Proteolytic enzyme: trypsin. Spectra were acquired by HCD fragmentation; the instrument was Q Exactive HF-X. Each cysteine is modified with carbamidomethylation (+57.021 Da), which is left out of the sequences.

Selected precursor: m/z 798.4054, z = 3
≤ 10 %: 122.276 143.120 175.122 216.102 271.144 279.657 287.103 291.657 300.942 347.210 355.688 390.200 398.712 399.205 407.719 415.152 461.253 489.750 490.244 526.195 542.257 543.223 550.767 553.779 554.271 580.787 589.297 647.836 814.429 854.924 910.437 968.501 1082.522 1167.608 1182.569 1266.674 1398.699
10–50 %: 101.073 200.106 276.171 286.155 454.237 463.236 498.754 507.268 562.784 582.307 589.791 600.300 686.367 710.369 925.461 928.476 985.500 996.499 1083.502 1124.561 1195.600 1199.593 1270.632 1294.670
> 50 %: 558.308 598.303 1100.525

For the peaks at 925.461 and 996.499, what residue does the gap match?
Measured gap 71.038 versus residue mass 71.037: a match to alanine (A).

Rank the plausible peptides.
1) REPAQQSQAQAVNGNQQPNATR (prob. 99%)

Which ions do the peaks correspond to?
558.308 (y5), 598.303 (b11(2+)), 498.754 (b9(2+)), 562.784 (b10(2+)), 1195.600 (b11), 996.499 (b9), 710.369 (b6), 286.155 (b2), 582.307 (b5), 1294.670 (b12), 925.461 (b8), 686.367 (y6), 1124.561 (b10), 985.500 (y9), 589.791 (b11-NH3(2+)), 928.476 (y8), 200.106 (AQ internal), 101.073 (Q immonium), 276.171 (y2), 463.236 (b8(2+)), 814.429 (y7), 589.297 (b11-H2O(2+)), 355.688 (b6(2+)), 647.836 (b12(2+)), 175.122 (y1), 399.205 (b7(2+)), 216.102 (QS internal), 390.200 (b7-H2O(2+)), 554.271 (b10-NH3(2+)), 489.750 (b9-H2O(2+)), 347.210 (y3), 271.144 (y5-NH3(2+)), 490.244 (b9-NH3(2+)), 968.501 (a9), 1082.522 (y10-NH3), 1266.674 (a12), 398.712 (y7-H2O(2+)), 1167.608 (a11), 407.719 (y7(2+)), 291.657 (b5(2+)), 461.253 (y4), 553.779 (b10-H2O(2+)), 279.657 (y5(2+))

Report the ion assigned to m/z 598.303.
m/z 598.303 is assigned as b11(2+), that is, the first 11 residues (REPAQQSQAQA), charge 2+.

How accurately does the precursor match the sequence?
The calculated m/z is 798.3937, so the error is +14.7 ppm.